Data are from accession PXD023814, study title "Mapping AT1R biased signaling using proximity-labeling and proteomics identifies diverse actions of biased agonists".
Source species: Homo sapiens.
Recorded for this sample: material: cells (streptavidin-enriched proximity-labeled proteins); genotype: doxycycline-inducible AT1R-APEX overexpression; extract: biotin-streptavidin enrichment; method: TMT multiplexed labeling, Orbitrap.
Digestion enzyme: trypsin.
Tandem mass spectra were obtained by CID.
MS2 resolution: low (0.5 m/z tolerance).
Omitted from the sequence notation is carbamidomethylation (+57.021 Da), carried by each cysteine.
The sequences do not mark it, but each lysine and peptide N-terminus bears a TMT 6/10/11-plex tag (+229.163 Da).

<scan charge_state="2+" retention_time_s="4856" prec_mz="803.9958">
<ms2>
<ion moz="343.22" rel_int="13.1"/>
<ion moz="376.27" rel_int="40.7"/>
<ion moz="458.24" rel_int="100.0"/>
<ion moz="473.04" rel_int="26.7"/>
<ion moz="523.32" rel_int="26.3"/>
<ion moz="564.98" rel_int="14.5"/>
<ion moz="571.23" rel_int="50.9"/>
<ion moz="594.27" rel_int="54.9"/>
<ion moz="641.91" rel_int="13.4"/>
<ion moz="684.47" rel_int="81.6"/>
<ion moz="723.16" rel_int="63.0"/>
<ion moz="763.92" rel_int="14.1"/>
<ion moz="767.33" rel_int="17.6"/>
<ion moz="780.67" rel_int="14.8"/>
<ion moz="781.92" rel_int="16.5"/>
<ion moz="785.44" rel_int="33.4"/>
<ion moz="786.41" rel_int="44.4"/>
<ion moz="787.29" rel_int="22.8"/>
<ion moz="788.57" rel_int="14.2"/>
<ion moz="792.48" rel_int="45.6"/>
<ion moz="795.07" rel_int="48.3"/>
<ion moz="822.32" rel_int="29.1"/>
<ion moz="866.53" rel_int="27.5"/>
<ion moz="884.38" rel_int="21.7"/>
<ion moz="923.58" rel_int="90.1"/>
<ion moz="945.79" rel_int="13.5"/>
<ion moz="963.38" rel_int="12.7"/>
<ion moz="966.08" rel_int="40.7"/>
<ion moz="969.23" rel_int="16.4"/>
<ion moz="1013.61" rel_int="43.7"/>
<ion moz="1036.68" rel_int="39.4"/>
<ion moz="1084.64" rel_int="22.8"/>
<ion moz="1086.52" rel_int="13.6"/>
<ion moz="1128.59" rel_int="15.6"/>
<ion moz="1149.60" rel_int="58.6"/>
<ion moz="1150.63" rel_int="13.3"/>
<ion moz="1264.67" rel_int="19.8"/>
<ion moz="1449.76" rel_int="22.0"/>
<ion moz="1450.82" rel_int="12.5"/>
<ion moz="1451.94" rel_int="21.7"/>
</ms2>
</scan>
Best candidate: LDLITVEAFK, 99%
Error: +1.4 ppm; Share of listed intensity explained: 69%; Backbone bonds with an ion: 9 of 9; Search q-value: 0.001; Protein: Proteasome assembly chaperone 1 (PSMG1, O95456); Location: 242-251; Organism: Homo sapiens; Residues the ladder does not order: none
Fragment matches:
343.22  b1
376.27  y1
458.24  b2
523.32  y2
571.23  b3
594.27  y3
684.47  b4
723.16  y4
767.33  b5-H2O
785.44  b5
795.07  prec-H2O++
822.32  y5
866.53  b6-H2O
884.38  b6
923.58  y6
1013.61  b7
1036.68  y7
1084.64  b8
1149.60  y8
1150.63  y8 M+1
1264.67  y9